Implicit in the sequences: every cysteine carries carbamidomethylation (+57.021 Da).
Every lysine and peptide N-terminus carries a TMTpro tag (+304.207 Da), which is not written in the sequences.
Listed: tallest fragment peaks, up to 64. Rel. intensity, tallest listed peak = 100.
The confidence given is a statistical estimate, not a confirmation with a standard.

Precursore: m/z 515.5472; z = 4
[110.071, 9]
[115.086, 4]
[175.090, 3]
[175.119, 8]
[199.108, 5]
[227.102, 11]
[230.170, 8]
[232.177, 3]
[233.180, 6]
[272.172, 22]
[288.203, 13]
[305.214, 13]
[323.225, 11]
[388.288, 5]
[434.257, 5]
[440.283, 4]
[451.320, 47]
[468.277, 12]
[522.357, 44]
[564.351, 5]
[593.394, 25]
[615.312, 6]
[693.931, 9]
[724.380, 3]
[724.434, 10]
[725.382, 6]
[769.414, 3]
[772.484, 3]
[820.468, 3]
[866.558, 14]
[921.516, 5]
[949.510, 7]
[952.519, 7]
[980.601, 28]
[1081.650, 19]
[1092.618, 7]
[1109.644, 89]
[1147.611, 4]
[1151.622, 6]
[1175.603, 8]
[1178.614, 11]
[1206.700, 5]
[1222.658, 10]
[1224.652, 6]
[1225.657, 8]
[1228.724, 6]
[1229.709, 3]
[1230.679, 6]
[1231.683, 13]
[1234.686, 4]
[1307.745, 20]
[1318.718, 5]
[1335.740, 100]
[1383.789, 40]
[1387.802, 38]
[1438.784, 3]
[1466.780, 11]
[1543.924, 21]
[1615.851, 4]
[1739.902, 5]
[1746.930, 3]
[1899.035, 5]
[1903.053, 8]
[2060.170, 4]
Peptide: EKNEPEMAAK 99%
PTMs: only the fixed ones | Formula: C71[13C]21H154N16[15N]6O27S | Monoisotopic mass: 2058.1601 Da | Share of listed intensity explained: 57% | Bonds covered: 9 of 9 | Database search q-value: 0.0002 | Taxon: Rattus norvegicus | Observed mass: 2058.160 Da | Residues whose order the peaks leave open: none
Ion assignments: 199.108 -> int EP-CO; 227.102 -> int EP; 305.214 -> whole tag; 434.257 -> b1; 451.320 -> y1; 522.357 -> y2; 593.394 -> y3; 724.434 -> y4; 725.382 -> b7-NH3++; 769.414 -> b8++; 866.558 -> b2; 980.601 -> b3; 1081.650 -> a4; 1092.618 -> b4-NH3; 1109.644 -> b4; 1175.603 -> y8-H2O; 1206.700 -> b5; 1307.745 -> a6; 1318.718 -> b6-NH3; 1335.740 -> b6; 1438.784 -> a7; 1466.780 -> b7

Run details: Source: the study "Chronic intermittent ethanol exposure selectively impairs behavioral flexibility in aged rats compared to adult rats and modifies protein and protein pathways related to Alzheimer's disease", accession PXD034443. The sample comes from Rattus norvegicus. Recorded for this sample: material: hippocampus; time: aged (70 weeks old at start); tmt mix: ethanol gavage and water gavage rats; fraction: 23. The protein sample was treated with trypsin for digestion. Which instrument? Q Exactive HF.